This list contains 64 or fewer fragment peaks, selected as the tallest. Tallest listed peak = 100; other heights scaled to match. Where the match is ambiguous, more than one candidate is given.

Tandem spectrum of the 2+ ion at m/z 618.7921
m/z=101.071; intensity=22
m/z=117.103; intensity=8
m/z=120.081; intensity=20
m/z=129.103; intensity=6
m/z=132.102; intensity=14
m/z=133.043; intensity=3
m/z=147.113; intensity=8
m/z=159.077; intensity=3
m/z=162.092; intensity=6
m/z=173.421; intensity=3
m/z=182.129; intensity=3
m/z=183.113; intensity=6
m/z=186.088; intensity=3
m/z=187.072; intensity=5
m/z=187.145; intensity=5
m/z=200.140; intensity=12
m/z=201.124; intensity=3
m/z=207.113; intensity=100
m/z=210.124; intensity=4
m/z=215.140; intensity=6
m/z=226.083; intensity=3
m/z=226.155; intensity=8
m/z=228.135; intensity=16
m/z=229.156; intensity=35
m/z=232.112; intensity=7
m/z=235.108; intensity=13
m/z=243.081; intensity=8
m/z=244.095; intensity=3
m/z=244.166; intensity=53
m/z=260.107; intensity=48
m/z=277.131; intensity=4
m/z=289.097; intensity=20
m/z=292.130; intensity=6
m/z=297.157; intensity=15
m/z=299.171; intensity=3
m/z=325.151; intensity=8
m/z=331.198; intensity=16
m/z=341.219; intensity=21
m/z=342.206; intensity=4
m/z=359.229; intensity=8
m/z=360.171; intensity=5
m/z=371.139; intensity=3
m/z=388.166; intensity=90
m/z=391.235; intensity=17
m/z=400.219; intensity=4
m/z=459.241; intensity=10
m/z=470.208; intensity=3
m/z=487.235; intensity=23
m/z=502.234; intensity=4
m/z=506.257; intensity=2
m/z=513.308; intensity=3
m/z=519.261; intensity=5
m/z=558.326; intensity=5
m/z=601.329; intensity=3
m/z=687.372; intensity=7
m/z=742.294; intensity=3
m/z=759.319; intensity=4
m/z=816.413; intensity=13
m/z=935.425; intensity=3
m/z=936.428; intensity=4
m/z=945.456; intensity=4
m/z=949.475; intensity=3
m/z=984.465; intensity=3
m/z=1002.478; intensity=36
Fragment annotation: imm(F) 120.081, y1-H2O 129.103, y1 147.113, a2 207.113, y2-H2O 226.155, b2 235.108, y2 244.166, b3 292.130, y3 331.198, y5 558.326, y6 687.372, y7 816.413, y8 945.456, y9-H2O 984.465, y9 1002.478
Peptide call: SFGEEENLSPK
Chance of being right: 99%
PTMs: none
Elemental formula: C53H81N13O21
Theoretical neutral mass: 1235.5670 Da
Mass error: +2.1 ppm
Explained intensity: 37%
Bonds covered: 8 of 10
Precursor neutral mass: 1235.570 Da

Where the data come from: Origin (species): Arabidopsis thaliana. Sample conditions: strain: T87 cell line; material: cultured cells; genotype: stably expressing 3xFLAG-10xHis-NRPE1 and GFP; extract: anti-FLAG affinity purified Pol V complex; medium: JPL3 medium. Protease: trypsin. Peptides were fragmented with HCD and the spectra were recorded on Q Exactive.